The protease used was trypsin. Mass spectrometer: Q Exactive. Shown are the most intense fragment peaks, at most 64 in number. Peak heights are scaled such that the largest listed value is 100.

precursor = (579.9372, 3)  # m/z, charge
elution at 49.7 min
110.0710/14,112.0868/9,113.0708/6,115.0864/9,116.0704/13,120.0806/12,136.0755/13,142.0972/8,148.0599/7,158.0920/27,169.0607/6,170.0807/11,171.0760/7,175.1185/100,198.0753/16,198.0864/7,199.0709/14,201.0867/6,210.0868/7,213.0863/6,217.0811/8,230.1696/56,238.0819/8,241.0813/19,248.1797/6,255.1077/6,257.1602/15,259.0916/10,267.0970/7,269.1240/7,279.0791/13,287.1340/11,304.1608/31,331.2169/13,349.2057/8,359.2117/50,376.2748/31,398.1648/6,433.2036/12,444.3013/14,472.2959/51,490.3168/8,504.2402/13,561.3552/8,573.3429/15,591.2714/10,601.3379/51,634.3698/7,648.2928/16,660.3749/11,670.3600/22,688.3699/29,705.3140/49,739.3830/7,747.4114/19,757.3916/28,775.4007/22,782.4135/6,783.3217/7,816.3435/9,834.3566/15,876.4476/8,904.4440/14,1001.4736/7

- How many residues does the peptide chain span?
  A total of 14 residues.

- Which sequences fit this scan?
  (tmt)-ELESSEEGGSAEER - very high

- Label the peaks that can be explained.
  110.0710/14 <n/a>,112.0868/9 <Imm-R-NH3>,113.0708/6 <n/a>,115.0864/9 <n/a>,116.0704/13 <n/a>,120.0806/12 <n/a>,136.0755/13 <n/a>,142.0972/8 <n/a>,148.0599/7 <n/a>,158.0920/27 <y1-NH3>,169.0607/6 <n/a>,170.0807/11 <n/a>,171.0760/7 <n/a>,175.1185/100 <y1>,198.0753/16 <n/a>,198.0864/7 <n/a>,199.0709/14 <internal-ES-H2O>,201.0867/6 <internal-AE>,210.0868/7 <n/a>,213.0863/6 <n/a>,217.0811/8 <internal-ES>,230.1696/56 <cleaved tag>,238.0819/8 <n/a>,241.0813/19 <internal-EE-H2O>,248.1797/6 <n/a>,255.1077/6 <n/a>,257.1602/15 <n/a>,259.0916/10 <internal-EE>,267.0970/7 <n/a>,269.1240/7 <n/a>,279.0791/13 <n/a>,287.1340/11 <y2-NH3>,304.1608/31 <y2>,331.2169/13 <a1>,349.2057/8 <n/a>,359.2117/50 <b1>,376.2748/31 <n/a>,398.1648/6 <n/a>,433.2036/12 <y3>,444.3013/14 <a2>,472.2959/51 <b2>,490.3168/8 <n/a>,504.2402/13 <y4>,561.3552/8 <n/a>,573.3429/15 <a3>,591.2714/10 <y5>,601.3379/51 <b3>,634.3698/7 <n/a>,648.2928/16 <y6>,660.3749/11 <a4>,670.3600/22 <b4-H2O>,688.3699/29 <b4>,705.3140/49 <y7>,739.3830/7 <n/a>,747.4114/19 <a5>,757.3916/28 <b5-H2O>,775.4007/22 <b5>,782.4135/6 <n/a>,783.3217/7 <n/a>,816.3435/9 <y8-H2O>,834.3566/15 <y8>,876.4476/8 <a6>,904.4440/14 <b6>,1001.4736/7 <n/a>

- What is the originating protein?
  Protein Njmu-R1 (C17orf75, Q9HAS0), residues 15 to 28.